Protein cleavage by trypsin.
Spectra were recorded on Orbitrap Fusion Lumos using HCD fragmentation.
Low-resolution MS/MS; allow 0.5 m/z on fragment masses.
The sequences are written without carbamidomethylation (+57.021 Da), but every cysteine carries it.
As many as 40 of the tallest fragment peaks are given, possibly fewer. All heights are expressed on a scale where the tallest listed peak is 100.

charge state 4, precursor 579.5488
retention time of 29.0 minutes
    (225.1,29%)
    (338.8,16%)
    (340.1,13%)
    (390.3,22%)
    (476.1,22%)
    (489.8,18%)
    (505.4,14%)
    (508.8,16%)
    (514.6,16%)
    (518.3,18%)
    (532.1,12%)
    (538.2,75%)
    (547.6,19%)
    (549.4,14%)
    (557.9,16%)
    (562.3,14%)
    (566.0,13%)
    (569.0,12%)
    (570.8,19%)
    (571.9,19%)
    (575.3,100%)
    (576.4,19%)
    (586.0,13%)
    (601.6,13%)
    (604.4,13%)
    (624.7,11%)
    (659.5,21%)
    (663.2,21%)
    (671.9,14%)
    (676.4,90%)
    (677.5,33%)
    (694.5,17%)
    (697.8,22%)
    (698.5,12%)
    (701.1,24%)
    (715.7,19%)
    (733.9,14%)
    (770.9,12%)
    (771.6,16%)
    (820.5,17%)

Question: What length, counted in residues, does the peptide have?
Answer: 20 residues in total.

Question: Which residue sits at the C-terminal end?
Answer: R, that is, arginine.

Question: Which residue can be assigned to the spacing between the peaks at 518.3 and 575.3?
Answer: Gap: 57.0 | Match: glycine (G) | Residue mass: 57.0

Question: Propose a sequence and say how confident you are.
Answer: SHDLFDELRKVEAVTGQQSR, probability 99%

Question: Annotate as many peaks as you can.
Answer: 225.1 (b2), 338.8 (y6^2), 340.1 (b3), 390.3 (y3), 518.3 (y4), 538.2 (y10^2), 575.3 (y5), 576.4 (y5+i), 676.4 (y6), 677.5 (y6+i), 770.9 (b13^2), 820.5 (b14^2)

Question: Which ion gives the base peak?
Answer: Assignment for m/z 575.3: y5, i.e. the last 5 residues (GQQSR), charge 1+.

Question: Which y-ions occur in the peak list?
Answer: y3, y4, y5, y6 and y10.